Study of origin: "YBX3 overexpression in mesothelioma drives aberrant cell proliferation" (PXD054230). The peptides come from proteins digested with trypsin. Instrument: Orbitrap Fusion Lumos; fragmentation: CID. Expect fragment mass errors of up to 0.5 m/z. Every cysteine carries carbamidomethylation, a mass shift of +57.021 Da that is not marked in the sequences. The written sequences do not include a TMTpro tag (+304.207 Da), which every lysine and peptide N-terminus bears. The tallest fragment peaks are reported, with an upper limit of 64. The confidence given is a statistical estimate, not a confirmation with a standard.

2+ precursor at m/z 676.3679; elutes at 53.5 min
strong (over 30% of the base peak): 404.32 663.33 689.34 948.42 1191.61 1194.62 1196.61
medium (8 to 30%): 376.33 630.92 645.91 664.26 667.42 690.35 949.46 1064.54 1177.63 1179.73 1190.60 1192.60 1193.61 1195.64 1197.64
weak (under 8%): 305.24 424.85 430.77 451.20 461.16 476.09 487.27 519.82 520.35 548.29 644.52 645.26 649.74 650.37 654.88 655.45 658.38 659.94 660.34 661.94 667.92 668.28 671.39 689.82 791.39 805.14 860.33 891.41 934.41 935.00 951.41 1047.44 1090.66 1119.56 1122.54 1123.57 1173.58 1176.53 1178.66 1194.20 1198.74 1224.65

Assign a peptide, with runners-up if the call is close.
1. VGSDQCLLR, 99%

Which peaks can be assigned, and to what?
a1+ 376.33
b1+ 404.32
b2+ 461.16
a3+ 520.35
b3+ 548.29
b4-H2O+ 645.26
b4+ 663.33
b4+ isotope 664.26
precursor-H2O++ 667.42
y5-H2O+ 671.39
y5+ 689.34
b5+ 791.39
y7+ 891.41
b6-NH3+ 934.41
y8+ 948.42
y8+ isotope 949.46
b6+ 951.41
b7-NH3+ 1047.44
b7+ 1064.54
b8+ 1177.63
b8+ isotope 1178.66

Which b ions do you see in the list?
b1, b2, b3, b4, b5, b6, b7 and b8.

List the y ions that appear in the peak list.
y5, y7 and y8.

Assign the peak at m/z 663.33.
The peak at m/z 663.33 is b4+: the first 4 residues (VGSD), charge 1+.